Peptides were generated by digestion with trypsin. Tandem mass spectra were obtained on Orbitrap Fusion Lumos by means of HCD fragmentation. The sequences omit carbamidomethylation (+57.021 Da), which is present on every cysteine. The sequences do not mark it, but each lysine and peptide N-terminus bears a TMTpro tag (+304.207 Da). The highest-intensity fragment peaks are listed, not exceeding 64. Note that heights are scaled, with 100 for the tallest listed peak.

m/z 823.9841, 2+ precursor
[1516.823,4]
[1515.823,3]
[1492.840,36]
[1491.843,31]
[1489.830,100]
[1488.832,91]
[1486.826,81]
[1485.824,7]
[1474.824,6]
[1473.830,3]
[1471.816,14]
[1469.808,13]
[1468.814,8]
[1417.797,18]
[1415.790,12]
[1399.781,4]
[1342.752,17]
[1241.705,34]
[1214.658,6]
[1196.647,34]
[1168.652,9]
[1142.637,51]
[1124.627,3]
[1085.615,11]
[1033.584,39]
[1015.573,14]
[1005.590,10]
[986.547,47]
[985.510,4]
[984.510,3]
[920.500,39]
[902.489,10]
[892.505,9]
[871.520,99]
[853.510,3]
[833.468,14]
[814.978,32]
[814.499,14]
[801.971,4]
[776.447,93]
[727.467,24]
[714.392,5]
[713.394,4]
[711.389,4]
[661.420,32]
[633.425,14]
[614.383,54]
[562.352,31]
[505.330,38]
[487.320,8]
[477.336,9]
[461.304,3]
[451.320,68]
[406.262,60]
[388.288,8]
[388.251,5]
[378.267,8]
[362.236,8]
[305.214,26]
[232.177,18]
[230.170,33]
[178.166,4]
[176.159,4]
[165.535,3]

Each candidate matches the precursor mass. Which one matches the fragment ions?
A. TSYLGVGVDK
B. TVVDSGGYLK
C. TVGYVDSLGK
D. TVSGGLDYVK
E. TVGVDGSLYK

Choose E, TVGVDGSLYK. Count the b and y ions that match: 4 for A, 8 for B, 8 for C, 6 for D and 18 for E.

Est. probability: 0.99
Fragment ions:
  871.520 y5
  776.447 b5
  451.320 y1
  406.262 b1
  614.383 y2
  1142.637 y8
  986.547 y6
  920.500 b7
  1033.584 b8
  505.330 b2
  1196.647 b9
  1241.705 y9
  814.978 parent-H2O++
  661.420 b4
  562.352 b3
  305.214 intact tag
  727.467 y3
  1015.573 b8-H2O
  833.468 b6
  814.499 y4
  633.425 a4
  1085.615 y7
  902.489 b7-H2O
  1005.590 a8
  892.505 a7
  477.336 a2
  1168.652 a9
  487.320 b2-H2O
  378.267 a1
  853.510 y5-H2O
  1124.627 y8-H2O